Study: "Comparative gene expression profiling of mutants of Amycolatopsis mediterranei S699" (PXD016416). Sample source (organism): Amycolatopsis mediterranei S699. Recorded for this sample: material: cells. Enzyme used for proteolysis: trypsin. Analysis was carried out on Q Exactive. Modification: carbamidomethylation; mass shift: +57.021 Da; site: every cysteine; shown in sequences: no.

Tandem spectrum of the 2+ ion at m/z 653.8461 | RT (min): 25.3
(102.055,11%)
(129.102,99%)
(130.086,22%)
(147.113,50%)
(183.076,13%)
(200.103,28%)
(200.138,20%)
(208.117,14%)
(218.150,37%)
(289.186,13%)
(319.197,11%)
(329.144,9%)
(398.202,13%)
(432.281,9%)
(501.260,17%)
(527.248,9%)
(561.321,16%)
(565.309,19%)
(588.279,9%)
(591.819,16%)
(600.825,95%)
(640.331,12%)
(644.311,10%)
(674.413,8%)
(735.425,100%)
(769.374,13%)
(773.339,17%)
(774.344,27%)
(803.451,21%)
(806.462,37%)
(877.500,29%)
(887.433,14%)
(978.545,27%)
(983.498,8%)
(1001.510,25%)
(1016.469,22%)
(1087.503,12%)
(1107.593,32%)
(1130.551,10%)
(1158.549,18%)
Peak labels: 735.425 [y7], 806.462 [y8 +A], 877.500 [y9 +A], 978.545 [y10 +T], 1107.593 [y11 +E], 200.103 [b2 +AQ], 329.144 [b3 +E], 183.076 [b2-NH3], 102.055 [imm. E]
Proposed sequence: AQETAAPIAAAHR
Estimated confidence: high, 90%
Other contenders: n/a
Formula: C55H91N19O18 | Calculated monoisotopic mass: 1305.6789 Da | Error: -1.0 ppm | Explained intensity: 29% | Bonds covered: 5 of 12 | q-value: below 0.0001 | Source protein: Fructose-2,6-bisphosphatase (RAM_02540, A0A9R0U5Z2) | Position in protein: 60-72